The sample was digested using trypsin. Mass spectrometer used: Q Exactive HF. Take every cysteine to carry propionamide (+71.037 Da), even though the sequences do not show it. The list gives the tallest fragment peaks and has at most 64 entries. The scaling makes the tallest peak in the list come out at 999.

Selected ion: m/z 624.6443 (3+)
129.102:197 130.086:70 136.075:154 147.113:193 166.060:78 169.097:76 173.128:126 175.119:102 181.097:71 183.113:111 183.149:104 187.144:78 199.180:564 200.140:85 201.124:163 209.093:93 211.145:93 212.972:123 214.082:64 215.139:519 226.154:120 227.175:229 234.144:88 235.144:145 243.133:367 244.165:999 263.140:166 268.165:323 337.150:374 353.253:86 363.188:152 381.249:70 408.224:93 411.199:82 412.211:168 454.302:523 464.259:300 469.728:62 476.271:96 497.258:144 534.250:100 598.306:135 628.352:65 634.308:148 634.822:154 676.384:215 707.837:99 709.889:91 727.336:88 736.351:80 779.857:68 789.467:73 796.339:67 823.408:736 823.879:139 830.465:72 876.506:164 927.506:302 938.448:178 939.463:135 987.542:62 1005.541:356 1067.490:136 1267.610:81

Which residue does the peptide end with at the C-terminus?
It is arginine (R).

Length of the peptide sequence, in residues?
Its length is 17 residues.

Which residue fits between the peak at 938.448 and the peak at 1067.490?
The observed gap, 129.042, agrees with the residue mass of glutamate (E), 129.043.

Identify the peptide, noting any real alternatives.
{"LLSSGFSLEDPQTHANR": 0.99}

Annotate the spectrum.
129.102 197 n/a
130.086 70 n/a
136.075 154 n/a
147.113 193 n/a
166.060 78 n/a
169.097 76 n/a
173.128 126 n/a
175.119 102 y_1
181.097 71 n/a
183.113 111 n/a
183.149 104 n/a
187.144 78 n/a
199.180 564 a_2
200.140 85 n/a
201.124 163 n/a
209.093 93 n/a
211.145 93 n/a
212.972 123 n/a
214.082 64 n/a
215.139 519 n/a
226.154 120 n/a
227.175 229 b_2
234.144 88 n/a
235.144 145 n/a
243.133 367 n/a
244.165 999 n/a
263.140 166 n/a
268.165 323 n/a
337.150 374 n/a
353.253 86 n/a
363.188 152 n/a
381.249 70 n/a
408.224 93 n/a
411.199 82 n/a
412.211 168 y_7++
454.302 523 n/a
464.259 300 n/a
469.728 62 y_8++
476.271 96 n/a
497.258 144 y_4
534.250 100 y_9++
598.306 135 y_5
628.352 65 n/a
634.308 148 y_11++
634.822 154 n/a
676.384 215 n/a
707.837 99 y_12++
709.889 91 n/a
727.336 88 y_13-H2O++
736.351 80 y_13++
779.857 68 y_14++
789.467 73 n/a
796.339 67 n/a
823.408 736 y_7
823.879 139 n/a
830.465 72 n/a
876.506 164 n/a
927.506 302 n/a
938.448 178 y_8
939.463 135 n/a
987.542 62 n/a
1005.541 356 n/a
1067.490 136 y_9
1267.610 81 y_11